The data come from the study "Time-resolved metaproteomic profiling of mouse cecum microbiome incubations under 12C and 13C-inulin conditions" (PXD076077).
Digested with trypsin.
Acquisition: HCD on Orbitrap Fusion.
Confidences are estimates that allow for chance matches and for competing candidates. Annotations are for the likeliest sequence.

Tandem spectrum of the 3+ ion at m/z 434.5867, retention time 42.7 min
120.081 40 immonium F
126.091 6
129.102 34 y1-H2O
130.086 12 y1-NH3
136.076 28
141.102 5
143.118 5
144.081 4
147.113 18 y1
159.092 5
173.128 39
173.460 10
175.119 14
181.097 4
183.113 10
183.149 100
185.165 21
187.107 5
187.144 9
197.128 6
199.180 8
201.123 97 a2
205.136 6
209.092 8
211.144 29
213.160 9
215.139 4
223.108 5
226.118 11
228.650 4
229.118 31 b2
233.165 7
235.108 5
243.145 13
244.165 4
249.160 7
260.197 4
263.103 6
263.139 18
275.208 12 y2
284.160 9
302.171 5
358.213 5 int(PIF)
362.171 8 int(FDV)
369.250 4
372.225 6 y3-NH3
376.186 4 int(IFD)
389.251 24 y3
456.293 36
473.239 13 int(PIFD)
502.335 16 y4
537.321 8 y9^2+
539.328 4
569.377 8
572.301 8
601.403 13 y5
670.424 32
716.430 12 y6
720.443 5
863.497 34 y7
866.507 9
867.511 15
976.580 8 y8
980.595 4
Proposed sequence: VEPIFDVINKK
Confidence in the match: 99%
PTMs: none
Formula: C61H100N14O17
Theoretical neutral mass: 1300.7391 Da
Backbone bonds with an ion: 9 of 10
Precursor neutral mass: 1300.738 Da
Order not shown by the fragments: V1-E2